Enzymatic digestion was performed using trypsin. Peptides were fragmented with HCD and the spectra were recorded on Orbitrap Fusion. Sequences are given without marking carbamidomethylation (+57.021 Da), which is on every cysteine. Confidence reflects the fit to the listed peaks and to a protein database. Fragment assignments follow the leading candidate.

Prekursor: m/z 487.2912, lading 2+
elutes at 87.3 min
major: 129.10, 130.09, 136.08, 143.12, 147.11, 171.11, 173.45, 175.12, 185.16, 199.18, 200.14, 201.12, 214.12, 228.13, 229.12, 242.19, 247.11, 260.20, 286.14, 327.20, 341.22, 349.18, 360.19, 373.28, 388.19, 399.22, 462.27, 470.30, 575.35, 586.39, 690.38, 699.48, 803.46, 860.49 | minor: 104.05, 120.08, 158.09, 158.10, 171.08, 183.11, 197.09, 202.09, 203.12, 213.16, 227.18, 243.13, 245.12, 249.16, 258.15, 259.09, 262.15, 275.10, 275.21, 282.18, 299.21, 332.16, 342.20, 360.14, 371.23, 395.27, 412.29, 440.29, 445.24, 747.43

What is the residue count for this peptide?
Residues: 9.

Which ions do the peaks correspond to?
y1 175.12
y2 262.15
y3 349.18
y4 462.27
y5 575.35
y6 690.38
y7 803.46
y8 860.49
b2 171.11
b4 399.22
y1-NH3 158.09
y2-NH3 245.12
y3-NH3 332.16
y4-NH3 445.24
a2 143.12
a4 371.23
int. GID 286.14
int. IDI 342.20

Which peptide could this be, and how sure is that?
LGIDILSSR
How sure: probable, 90%
Runners-up: none in contention